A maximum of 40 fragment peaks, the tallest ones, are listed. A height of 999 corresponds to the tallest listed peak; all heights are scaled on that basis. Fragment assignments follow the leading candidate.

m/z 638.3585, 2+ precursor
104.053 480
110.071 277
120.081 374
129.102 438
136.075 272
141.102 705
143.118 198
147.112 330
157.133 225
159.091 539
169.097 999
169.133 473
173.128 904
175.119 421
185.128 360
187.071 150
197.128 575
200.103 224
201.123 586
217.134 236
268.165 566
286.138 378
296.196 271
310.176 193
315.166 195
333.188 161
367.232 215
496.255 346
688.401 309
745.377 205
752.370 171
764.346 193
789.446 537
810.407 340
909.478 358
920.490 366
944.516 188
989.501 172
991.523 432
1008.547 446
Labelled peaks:
| m/z | ion |
|---|---|
| 147.112 | y1 |
| 310.176 | y2 |
| 496.255 | y3 |
| 810.407 | y6 |
| 909.478 | y7 |
| 1008.547 | y8 |
| 169.097 | b2 |
| 268.165 | b3 |
| 367.232 | b4 |
| 129.102 | y1-H2O |
| 991.523 | y8-NH3 |
| 141.102 | a2 |
| 296.196 | internal-PVV |
| 315.166 | internal-VSQ |
| 136.075 | immonium Y |
| 159.091 | immonium W |
Assignment: APVVVSQVWYK
Confidence in the match: near certain
Formula: C62H94N14O15; Calculated monoisotopic mass: 1274.7023 Da; Explained intensity: 45%; Neutral mass: 1274.702 Da; Order taken from the database: A1-P2, S6-V8

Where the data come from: The digest was prepared with trypsin. Acquisition was done on Q Exactive.